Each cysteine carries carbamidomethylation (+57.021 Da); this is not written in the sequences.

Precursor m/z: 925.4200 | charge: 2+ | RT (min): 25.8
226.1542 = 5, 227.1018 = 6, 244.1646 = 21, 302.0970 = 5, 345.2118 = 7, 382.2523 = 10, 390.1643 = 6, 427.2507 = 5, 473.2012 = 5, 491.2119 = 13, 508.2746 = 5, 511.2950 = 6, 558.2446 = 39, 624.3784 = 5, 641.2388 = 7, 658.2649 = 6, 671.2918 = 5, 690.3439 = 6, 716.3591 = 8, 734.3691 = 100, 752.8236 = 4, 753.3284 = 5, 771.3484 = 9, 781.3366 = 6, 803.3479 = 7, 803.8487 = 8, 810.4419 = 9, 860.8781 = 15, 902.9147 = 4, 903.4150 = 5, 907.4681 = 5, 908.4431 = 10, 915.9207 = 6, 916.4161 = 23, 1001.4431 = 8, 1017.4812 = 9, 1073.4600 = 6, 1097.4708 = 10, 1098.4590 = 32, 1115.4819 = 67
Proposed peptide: RNREEEWDPEYTPK picked at isotope +1 [fairly confident]
Modifications: none; Formula: C80H117N23O28; Matched intensity: 75%; Protein: Thyroid hormone receptor-associated protein 3 (THRAP3, Q9Y2W1); Residues: 863-876; Taxon: Homo sapiens; Observed mass: 1848.825 Da (M+1 peak)
Marked peaks:
226.1542  y2-H2O
227.1018  int. PE
244.1646  y2
345.2118  y3
390.1643  int. PEY
427.2507  b3
491.2119  int. PEYT
508.2746  y4
558.2446  b8(2+)
671.2918  b10(2+)
716.3591  y6-H2O
734.3691  y6
752.8236  b11(2+)
753.3284  b11(2+)+i
781.3366  y12-NH3(2+)
803.3479  b12(2+)
803.8487  b12(2+)+i
915.9207  precursor-H2O(2+)
916.4161  precursor-NH3(2+)
1097.4708  b8-H2O
1098.4590  b8-NH3
1115.4819  b8

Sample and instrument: Sample source (organism): Homo sapiens. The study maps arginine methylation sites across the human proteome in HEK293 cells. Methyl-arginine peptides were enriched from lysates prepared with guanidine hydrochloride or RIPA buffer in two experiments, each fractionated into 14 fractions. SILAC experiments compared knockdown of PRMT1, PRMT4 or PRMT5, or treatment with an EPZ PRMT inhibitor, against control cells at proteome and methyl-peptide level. Conditions of this sample: strain: HEK293; material: cells; extract: total proteome; method: SILAC labelling; fraction: 06. Proteins were digested with trypsin. These are HCD spectra.